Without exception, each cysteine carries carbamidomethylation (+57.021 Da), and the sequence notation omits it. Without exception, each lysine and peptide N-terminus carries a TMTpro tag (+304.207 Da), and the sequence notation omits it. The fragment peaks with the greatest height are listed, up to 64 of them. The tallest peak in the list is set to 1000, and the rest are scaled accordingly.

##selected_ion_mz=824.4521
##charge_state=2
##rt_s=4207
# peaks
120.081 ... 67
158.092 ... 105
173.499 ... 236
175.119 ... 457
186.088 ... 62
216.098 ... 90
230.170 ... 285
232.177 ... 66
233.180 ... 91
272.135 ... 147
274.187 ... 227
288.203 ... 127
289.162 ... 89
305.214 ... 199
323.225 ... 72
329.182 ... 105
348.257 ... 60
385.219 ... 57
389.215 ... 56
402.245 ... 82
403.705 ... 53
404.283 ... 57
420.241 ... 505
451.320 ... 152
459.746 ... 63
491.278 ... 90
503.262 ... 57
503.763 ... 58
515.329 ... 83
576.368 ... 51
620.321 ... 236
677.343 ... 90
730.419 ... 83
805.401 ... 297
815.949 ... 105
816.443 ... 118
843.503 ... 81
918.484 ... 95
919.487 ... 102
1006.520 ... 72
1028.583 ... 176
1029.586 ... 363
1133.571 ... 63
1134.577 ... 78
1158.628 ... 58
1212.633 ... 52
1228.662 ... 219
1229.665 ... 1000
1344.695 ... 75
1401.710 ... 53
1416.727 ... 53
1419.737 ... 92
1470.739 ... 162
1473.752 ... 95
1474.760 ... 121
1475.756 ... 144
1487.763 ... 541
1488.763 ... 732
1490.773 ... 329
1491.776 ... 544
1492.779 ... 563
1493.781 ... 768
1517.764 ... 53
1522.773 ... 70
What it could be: {"DAEGQISQLLNR": "99%"}
Modified residues: only the fixed ones | Theoretical neutral mass: 1646.8912 Da | Precursor error: -1.0 ppm | Intensity explained: 30% | Bonds covered: 10 of 11
Annotated peaks: 158.092: y1-17 | 175.119: y1 | 272.135: y2-17 | 289.162: y2 | 305.214: whole tag | 329.182: internal QIS | 385.219: y3-17 | 402.245: y3 | 420.241: b1 | 491.278: b2 | 515.329: y4 | 620.321: b3 | 677.343: b4 | 730.419: y6 | 805.401: b5 | 843.503: y7 | 918.484: b6 | 919.487: b6 isotope | 1028.583: y9 | 1133.571: b8 | 1134.577: b8 isotope | 1228.662: y11

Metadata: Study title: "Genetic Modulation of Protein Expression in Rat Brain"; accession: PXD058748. Material from Rattus norvegicus was analysed. Sample details: material: whole brain. The digesting enzyme was trypsin. The instrument in this experiment was Orbitrap Fusion; ions were fragmented by HCD.